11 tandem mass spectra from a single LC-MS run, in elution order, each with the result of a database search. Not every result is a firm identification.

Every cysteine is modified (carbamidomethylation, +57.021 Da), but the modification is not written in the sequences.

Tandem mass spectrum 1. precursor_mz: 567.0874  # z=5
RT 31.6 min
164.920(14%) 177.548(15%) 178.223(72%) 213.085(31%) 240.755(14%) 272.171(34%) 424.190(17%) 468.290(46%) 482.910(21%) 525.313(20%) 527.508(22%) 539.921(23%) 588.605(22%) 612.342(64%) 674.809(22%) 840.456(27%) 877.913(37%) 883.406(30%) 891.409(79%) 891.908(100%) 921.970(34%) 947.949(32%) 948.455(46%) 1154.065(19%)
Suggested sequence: QEPRPEHRTEAYASELPDLSGPVPR (0.90)
Mods: none
Elemental formula: C122H191N37O41
Mass error: +0.3 ppm
Protein: DUF3566 domain-containing protein (MSMEG_0007, A0QNE2)
Protein positions: 86-110
Species: Mycolicibacterium smegmatis
Peak annotations:
- 272.17: y2
- 468.29: y4
- 525.31: y5
- 612.34: y6
- 840.46: y8
- 891.41: b15^2
- 891.91: b15^2 isotope
- 947.95: b16^2
- 948.46: b16^2 isotope

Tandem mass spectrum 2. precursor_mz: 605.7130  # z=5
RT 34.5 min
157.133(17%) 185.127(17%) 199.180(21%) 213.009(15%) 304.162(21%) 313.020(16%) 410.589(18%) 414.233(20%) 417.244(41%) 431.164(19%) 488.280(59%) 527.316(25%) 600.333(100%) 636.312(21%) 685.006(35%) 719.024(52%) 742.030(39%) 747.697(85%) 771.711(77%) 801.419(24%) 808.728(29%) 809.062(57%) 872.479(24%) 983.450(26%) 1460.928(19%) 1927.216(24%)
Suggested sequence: SVKGEVIASTFDRPPSDHTQAAELAIER (0.90)
Mods: none
Elemental formula: C130H210N38O45
Mass error: -0.9 ppm
Protein: Transcription termination factor Rho (rho, I7G6F1)
Protein positions: 480-507
Species: Mycolicibacterium smegmatis
Peak annotations:
- 157.13: internal IA-CO
- 185.13: internal IA
- 304.16: y2
- 414.23: internal VKGE
- 417.24: y3
- 488.28: y4
- 600.33: b6
- 685.01: y18^3
- 742.03: b21^3
- 747.70: y20^3
- 808.73: b23^3
- 809.06: b23^3 isotope
- 872.48: y8

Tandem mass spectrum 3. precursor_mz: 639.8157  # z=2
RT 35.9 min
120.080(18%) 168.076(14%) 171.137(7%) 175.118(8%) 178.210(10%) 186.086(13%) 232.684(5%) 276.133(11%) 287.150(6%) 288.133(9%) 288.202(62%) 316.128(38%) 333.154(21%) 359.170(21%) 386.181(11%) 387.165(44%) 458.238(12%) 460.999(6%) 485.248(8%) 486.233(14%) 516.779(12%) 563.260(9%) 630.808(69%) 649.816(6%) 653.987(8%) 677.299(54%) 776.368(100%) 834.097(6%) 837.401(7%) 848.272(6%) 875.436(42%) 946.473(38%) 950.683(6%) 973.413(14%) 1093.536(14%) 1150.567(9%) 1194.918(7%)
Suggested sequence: QGFAVVNCDLR (0.99)
Mods: only the fixed ones
Elemental formula: C54H87N17O17S
Mass error: -1.4 ppm
Peak annotations:
- 120.08: immonium F
- 168.08: b2-H2O
- 175.12: y1
- 186.09: b2
- 276.13: internal GFA
- 288.20: y2
- 316.13: b3-NH3
- 333.15: b3
- 386.18: b4-H2O
- 387.17: b4-NH3
- 485.25: b5-H2O
- 486.23: b5-NH3
- 563.26: y4
- 630.81: p-H2O^2
- 677.30: y5
- 776.37: y6
- 875.44: y7
- 946.47: y8
- 973.41: b9-H2O
- 1093.54: y9
- 1150.57: y10

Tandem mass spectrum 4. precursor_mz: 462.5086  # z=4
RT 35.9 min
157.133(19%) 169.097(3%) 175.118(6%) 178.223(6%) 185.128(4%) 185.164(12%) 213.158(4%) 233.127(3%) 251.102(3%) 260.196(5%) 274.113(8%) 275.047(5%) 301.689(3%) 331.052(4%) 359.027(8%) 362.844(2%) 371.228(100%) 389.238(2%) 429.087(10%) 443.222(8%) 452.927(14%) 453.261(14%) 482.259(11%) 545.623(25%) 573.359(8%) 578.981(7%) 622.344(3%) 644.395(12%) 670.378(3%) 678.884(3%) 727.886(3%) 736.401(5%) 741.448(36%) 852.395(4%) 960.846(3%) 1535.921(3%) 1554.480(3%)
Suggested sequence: LVYDLQLDREISARR (0.90)
Mods: none
Elemental formula: C80H135N25O25
Mass error: -0.4 ppm
Peak annotations:
- 175.12: y1
- 185.16: a2
- 213.16: b2
- 301.69: y5^2
- 452.93: y11^3
- 453.26: y11^3 isotope
- 545.62: y13^3
- 622.34: y10^2
- 670.38: y11-NH3^2
- 678.88: y11^2
- 727.89: y12-NH3^2
- 736.40: y12^2
Apparently also in the isolation window: AIPAALEIK, charge 2, m/z 463.29; its peaks: b2 185.13, y2 260.20, y3 389.24, y5 573.36, y6 644.40, y7 741.45

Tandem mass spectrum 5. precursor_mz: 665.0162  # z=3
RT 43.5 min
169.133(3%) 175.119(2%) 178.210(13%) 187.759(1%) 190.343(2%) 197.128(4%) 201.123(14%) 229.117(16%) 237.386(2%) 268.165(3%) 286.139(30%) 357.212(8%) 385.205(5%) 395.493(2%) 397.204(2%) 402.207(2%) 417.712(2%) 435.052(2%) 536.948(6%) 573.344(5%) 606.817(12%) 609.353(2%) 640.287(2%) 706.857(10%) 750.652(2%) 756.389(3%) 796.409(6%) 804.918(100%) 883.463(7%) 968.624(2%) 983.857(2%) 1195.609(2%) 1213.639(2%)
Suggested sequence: DIGVPVAEPAENLDEIRR (0.90)
Mods: none
Elemental formula: C85H141N25O30
Mass error: -0.4 ppm
Protein: SAM-dependent methyltransferase (MSMEI_4591, I7G5V2)
Protein positions: 156-173
Species: Mycolicibacterium smegmatis
Peak annotations:
- 169.13: internal VP-CO
- 175.12: y1
- 197.13: internal VP
- 201.12: a2
- 229.12: b2
- 268.17: internal PVA
- 286.14: b3
- 357.21: a4
- 385.21: b4
- 397.20: internal PVAE
- 573.34: y4
- 606.82: y10^2
- 640.29: internal PAENLD
- 706.86: y12^2
- 756.39: y13^2
- 796.41: y14-NH3^2
- 804.92: y14^2
- 1195.61: y10-NH3

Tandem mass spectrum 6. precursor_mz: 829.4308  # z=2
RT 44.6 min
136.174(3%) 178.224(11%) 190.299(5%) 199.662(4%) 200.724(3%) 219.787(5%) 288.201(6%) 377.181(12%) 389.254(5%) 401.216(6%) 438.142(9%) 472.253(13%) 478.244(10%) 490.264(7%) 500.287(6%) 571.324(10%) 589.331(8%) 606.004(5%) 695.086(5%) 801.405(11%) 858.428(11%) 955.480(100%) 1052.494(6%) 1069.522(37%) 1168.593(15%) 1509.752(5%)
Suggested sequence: ATFGLVNPGPSAEELR (0.90)
Mods: none
Elemental formula: C73H116N20O24
Mass error: -0.1 ppm
Protein: CobQ/CobB/MinD/ParA nucleotide binding domain-containing protein (MSMEG_0053, A0QNI4)
Protein positions: 179-194
Species: Mycolicibacterium smegmatis
Peak annotations:
- 288.20: y2
- 377.18: b4
- 472.25: b5-H2O
- 478.24: y9^2
- 490.26: b5
- 571.32: b6-H2O
- 589.33: b6
- 801.41: y7
- 858.43: y8
- 955.48: y9
- 1052.49: y10-NH3
- 1069.52: y10
- 1168.59: y11

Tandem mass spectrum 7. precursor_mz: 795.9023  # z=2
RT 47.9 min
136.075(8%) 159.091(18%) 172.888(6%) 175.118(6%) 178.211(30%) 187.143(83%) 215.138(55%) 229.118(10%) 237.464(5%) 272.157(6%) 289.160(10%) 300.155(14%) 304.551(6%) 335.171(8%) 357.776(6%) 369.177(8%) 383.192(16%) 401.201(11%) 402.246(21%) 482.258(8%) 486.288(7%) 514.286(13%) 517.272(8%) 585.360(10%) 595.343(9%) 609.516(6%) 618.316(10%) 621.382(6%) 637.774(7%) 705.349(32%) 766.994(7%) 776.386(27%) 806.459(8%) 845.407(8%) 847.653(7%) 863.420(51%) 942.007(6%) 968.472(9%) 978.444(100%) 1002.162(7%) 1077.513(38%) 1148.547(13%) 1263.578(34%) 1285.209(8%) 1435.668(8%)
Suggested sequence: TLLDAVDSASTDINR (0.99)
Mods: none
Elemental formula: C65H111N19O27
Mass error: +0.2 ppm
Protein: Conserved transmembrane protein (MSMEI_4373, I7G5A6)
Protein positions: 414-428
Species: Mycolicibacterium smegmatis
Peak annotations:
- 175.12: y1
- 187.14: a2
- 215.14: b2
- 229.12: internal LD
- 289.16: y2
- 300.16: internal LDA
- 402.25: y3
- 486.29: a5
- 514.29: b5
- 517.27: y4
- 595.34: b6-H2O
- 618.32: y5
- 705.35: y6
- 776.39: y7
- 845.41: y8-H2O
- 863.42: y8
- 978.44: y9
- 1077.51: y10
- 1148.55: y11
- 1263.58: y12

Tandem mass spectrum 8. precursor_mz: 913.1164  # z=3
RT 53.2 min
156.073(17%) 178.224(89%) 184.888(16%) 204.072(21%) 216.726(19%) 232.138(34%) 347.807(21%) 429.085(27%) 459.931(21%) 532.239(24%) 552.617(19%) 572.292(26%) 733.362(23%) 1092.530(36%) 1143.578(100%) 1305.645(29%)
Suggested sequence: GM[Oxidation]VFLGKDVEIQCTPELAQMEIGR (0.60)
Peak annotations:
- 232.14: y2
- 572.29: y10^2
- 733.36: y6
- 1092.53: b10
- 1143.58: y10

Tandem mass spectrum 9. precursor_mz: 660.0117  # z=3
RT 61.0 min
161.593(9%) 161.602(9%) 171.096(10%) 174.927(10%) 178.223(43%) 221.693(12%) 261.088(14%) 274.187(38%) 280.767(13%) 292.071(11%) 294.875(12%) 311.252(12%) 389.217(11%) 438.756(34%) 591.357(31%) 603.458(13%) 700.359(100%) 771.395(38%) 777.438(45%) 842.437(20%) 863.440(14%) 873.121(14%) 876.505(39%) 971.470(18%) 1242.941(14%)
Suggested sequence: HGVALLWVMEAAPVDDVR (0.99)
Mods: none
Elemental formula: C89H140N24O25S
Mass error: -0.5 ppm
Peak annotations:
- 261.09: internal ME
- 274.19: y2
- 389.22: y3
- 438.76: b8^2
- 591.36: b6
- 700.36: y6
- 771.40: y7
- 777.44: b7
- 842.44: y8
- 876.51: b8
- 971.47: y9

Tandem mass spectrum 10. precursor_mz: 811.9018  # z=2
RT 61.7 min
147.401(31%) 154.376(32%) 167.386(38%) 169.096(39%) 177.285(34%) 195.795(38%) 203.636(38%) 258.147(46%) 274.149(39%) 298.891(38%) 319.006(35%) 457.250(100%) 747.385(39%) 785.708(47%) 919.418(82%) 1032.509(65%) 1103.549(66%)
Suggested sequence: APFGFAIADFEPGQR (0.90)
Mods: none
Elemental formula: C76H107N19O21
Mass error: +0.1 ppm
Peak annotations:
- 169.10: b2
- 457.25: y4
- 919.42: y8
- 1032.51: y9
- 1103.55: y10

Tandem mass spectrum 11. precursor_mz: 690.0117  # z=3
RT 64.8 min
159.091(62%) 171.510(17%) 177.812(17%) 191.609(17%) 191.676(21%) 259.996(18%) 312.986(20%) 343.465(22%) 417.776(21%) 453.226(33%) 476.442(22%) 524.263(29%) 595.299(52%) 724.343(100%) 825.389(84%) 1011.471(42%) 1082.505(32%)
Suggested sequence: VTINDGVVTSAWTEAAMFR (0.90)
Mods: none
Elemental formula: C91H142N24O29S
Mass error: +1.8 ppm
Protein: Hydrogenase-2, large subunit (hybC, A0QUM7)
Protein positions: 22-40
Species: Mycolicibacterium smegmatis
Peak annotations:
- 159.09: immonium W
- 453.23: y3
- 524.26: y4
- 595.30: y5
- 724.34: y6
- 825.39: y7
- 1011.47: y8
- 1082.51: y9

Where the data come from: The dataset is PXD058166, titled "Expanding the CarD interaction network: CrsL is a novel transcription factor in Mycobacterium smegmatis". Material from Mycolicibacterium smegmatis was analysed. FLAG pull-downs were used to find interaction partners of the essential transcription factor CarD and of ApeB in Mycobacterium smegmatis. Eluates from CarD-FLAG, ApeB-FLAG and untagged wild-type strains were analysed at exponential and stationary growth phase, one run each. The sample: material: cells; genotype: wild type (untagged); time: stationary phase (24 h); medium: Middlebrook 7H9 with 0.2% glycerol and 0.05% Tween 80; extract: anti-FLAG immunoprecipitation eluate. The digestion used trypsin. These are HCD spectra acquired on Orbitrap Fusion Lumos.